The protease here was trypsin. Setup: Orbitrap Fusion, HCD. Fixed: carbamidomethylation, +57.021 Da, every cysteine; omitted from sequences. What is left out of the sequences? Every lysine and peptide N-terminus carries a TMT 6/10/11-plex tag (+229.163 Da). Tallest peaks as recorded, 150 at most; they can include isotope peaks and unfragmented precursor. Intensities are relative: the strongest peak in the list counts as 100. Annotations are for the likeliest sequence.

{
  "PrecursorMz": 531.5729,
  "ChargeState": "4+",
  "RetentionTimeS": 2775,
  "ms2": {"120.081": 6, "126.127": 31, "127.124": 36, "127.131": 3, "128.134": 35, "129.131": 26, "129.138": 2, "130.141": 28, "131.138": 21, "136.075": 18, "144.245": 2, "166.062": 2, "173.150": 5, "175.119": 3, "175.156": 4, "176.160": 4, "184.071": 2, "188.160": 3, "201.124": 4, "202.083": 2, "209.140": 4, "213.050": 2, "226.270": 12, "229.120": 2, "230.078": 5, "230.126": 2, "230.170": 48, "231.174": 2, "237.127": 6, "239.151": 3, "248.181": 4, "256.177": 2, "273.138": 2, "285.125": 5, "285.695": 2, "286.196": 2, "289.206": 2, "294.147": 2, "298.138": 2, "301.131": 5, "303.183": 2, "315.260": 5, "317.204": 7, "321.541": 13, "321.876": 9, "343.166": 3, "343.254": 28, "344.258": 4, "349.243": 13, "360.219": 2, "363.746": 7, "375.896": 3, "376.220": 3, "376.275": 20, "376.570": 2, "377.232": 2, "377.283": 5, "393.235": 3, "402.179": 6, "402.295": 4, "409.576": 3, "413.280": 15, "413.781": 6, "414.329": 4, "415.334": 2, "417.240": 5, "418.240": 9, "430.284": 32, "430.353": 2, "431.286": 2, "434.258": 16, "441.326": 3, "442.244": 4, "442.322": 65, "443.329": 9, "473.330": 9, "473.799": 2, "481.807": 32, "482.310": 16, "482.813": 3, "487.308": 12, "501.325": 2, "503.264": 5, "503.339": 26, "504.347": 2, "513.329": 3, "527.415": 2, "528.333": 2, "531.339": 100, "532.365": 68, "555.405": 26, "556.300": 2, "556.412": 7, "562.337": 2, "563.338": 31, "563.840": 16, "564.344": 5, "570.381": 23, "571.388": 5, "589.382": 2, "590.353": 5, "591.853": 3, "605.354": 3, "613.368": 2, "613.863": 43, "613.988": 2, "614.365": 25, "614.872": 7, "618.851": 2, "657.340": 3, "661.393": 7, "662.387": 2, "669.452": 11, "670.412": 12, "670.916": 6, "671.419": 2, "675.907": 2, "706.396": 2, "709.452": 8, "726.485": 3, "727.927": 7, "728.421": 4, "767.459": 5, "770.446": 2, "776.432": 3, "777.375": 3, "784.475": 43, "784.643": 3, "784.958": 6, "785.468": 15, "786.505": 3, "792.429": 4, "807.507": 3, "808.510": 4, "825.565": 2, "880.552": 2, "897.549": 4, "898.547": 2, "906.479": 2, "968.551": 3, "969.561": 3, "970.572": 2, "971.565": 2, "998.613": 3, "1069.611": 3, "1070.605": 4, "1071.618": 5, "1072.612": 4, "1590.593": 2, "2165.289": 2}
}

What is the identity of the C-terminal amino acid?
Residue: lysine (K).

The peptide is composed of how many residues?
Number of residues: 14.

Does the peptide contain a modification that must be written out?
No modification to report.

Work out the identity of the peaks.
y1 +K (376.28), y2 +P (473.33), y3 +P (570.38), y3 2+ (285.70), y4 +R (726.49), y4 2+ (363.75), y5 +V (825.57), y5 2+ (413.28), y6 2+ +H (481.81), y6 3+ (321.54), y7 2+ +Y (563.34), y7 3+ (375.90), y8 2+ +T (613.86), y8 3+ (409.58), y9 2+ +L (670.41), y10 2+ +D (727.93), b1 +L (343.25), b2 +V (442.32), b3 +I (555.41), b4 +N (669.45), b5 +D (784.48), b6 +L (897.55), b7 +T (998.61), y4-NH3 (709.45), y5-NH3 (808.51), y8-NH3 2+ (605.35), y9-H2O 2+ (661.39), y11-NH3 2+ (776.43), b5-NH3 (767.46), a1 (315.26), a2 (414.33), a3 (527.42), DL-CO internal (201.12), ND-CO internal (202.08), DL internal (229.12), ND internal (230.08), VR internal (256.18), YH internal (301.13), HVR internal (393.24), TYH internal (402.18), YHVR internal (556.30), imm. Y (136.08), tag ion (230.17), reporter ion (126.13), reporter ion (127.12), reporter ion (127.13), reporter ion (128.13), reporter ion (129.13), reporter ion (129.14), reporter ion (130.14), reporter ion (131.14), tag ion 13C (231.17), y6 3+ 13C (321.88), b1 13C (344.26), y5 2+ 13C (413.78), a2 13C (415.33), b2 13C (443.33), y6 2+ 13C (482.31), y6 2+ 13C2 (482.81), b3 13C (556.41), y7 2+ 13C (563.84), y7 2+ 13C2 (564.34), y3 13C (571.39), y8 2+ 13C (614.37), y8 2+ 13C2 (614.87), y9 2+ 13C (670.92), y9 2+ 13C2 (671.42), b6 13C (898.55)

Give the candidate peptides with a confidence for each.
LVINDLTYHVRPPK (0.99)

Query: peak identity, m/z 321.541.
The identity of the m/z 321.541 peak is y6 3+: the last 6 residues (HVRPPK), charge 3+.

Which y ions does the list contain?
y1, y2, y3, y4, y5, y6, y7, y8, y9 and y10.